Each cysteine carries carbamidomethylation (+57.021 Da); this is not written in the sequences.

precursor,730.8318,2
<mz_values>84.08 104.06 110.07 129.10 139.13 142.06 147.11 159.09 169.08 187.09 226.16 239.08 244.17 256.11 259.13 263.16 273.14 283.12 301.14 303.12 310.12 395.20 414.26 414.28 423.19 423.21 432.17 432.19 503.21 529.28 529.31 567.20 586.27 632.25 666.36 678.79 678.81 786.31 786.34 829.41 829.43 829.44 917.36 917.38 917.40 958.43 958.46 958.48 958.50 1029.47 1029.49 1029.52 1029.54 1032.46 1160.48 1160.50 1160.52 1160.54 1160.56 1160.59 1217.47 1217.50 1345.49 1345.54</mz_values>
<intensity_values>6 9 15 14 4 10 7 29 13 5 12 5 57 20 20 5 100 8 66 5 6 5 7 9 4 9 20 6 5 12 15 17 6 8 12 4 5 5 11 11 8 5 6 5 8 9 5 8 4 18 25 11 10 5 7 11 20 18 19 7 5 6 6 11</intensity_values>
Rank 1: NWMAEYHN(+0.98)GLPK [high, 98%]
PTMs: deamidation on N8
Error: -4.4 ppm
Share of listed intensity explained: 45%
From protein: Ketol-acid reductoisomerase (NADP(+)) (ilvC, A0A423UYU1)
Position in protein: 290-301
Observed mass: 1459.649 Da
Stretches of unproven order: N1-W2, G9-L10
Annotated peaks:
mz,ion
273.14,a(2)
244.17,y(2)
159.09,immonium W
1029.49,y(9)
432.17,b(3)
1160.54,y(10)
110.07,immonium H
529.31,y(5)
666.36,y(6)
104.06,immonium M
414.28,y(4)
283.12,b(2)-H2O
632.25,b(5)
829.43,y(7)
147.11,y(1)
84.08,immonium K-NH3
1217.50,b(10)
310.12,int(HN(+0.98)G)
503.21,b(4)
958.46,y(8)

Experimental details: Organism of origin: Streptomyces globisporus. Streptomyces isolates from the rhizosphere of wild medicinal plants are screened for novel bioactive compounds, with shotgun proteomics used to support discovery and characterization. Isolates were grown in ISP-4 broth for three days and their intracellular proteins were profiled. Conditions of this sample: material: mycelium; setting: rhizosphere isolate of wild medicinal plants; medium: ISP-4 broth; time: 3 days growth; extract: intracellular proteins, tryptic digest. The enzyme used for digestion was trypsin. Acquisition instrument: TripleTOF 5600.